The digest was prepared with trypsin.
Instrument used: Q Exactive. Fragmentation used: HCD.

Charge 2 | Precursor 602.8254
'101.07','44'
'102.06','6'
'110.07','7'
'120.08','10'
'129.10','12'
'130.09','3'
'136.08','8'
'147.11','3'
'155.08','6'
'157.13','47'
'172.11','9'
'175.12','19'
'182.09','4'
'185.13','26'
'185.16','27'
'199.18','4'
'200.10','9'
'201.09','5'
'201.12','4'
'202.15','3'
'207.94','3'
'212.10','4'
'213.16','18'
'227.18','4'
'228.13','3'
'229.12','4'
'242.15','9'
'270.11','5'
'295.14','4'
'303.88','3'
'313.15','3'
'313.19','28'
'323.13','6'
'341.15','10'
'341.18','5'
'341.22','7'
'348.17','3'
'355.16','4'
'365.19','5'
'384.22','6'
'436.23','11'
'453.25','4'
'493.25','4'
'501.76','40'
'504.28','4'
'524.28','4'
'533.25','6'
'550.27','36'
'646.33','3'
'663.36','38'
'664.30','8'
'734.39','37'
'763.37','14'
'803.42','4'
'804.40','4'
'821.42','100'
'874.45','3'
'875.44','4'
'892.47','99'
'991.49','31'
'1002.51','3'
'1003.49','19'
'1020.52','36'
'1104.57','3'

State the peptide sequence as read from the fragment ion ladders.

Converting the precursor at m/z 602.8254 (2+) to neutral mass gives 1203.636 Da.

The y ions, taken from the C-terminus, build up from water plus a proton (19.018):
y1 175.12: +156.10 = R
y2 365.19: +190.07 = W(+3.99)
y3 436.23: +71.04 = A
y4 550.27: +114.04 = N
y5 663.36: +113.09 = L/I
y6 734.39: +71.03 = A
y7 821.42: +87.03 = S
y8 892.47: +71.05 = A
y9 1020.52: +128.05 = Q
Taking the last y ion from MH+ leaves 184.12 = a gap consistent with A + L/I

Take a proton (1.007) as the start and read the b series from the N-terminus:
b2 185.13: +184.12 = a gap consistent with A + L/I
b3 313.19: +128.06 = Q
b4 384.22: +71.03 = A

From these steps alone: [gap 184.12]QASALNAW[Trp->Kynurenin]R. Read L as L or I.

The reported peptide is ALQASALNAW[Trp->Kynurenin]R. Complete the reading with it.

AL accounts for the 184.12 gap (calc. 184.121).
Calculated mass 1203.636 Da; observed 1203.636 Da.

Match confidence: probable
Assignments:
* 101.07 = imm Q
* 157.13 = a2
* 172.11 = internal-QA-CO
* 175.12 = y1
* 185.13 = b2
* 200.10 = internal-QA
* 228.13 = internal-LN
* 242.15 = internal-LQ
* 313.19 = b3
* 348.17 = y2-NH3
* 365.19 = y2
* 384.22 = b4
* 436.23 = y3
* 453.25 = b5-H2O
* 501.76 = y9-H2O^2
* 524.28 = b6-H2O
* 533.25 = y4-NH3
* 550.27 = y4
* 646.33 = y5-NH3
* 663.36 = y5
* 734.39 = y6
* 803.42 = y7-H2O
* 804.40 = y7-NH3
* 821.42 = y7
* 874.45 = y8-H2O
* 875.44 = y8-NH3
* 892.47 = y8
* 1002.51 = y9-H2O
* 1003.49 = y9-NH3
* 1020.52 = y9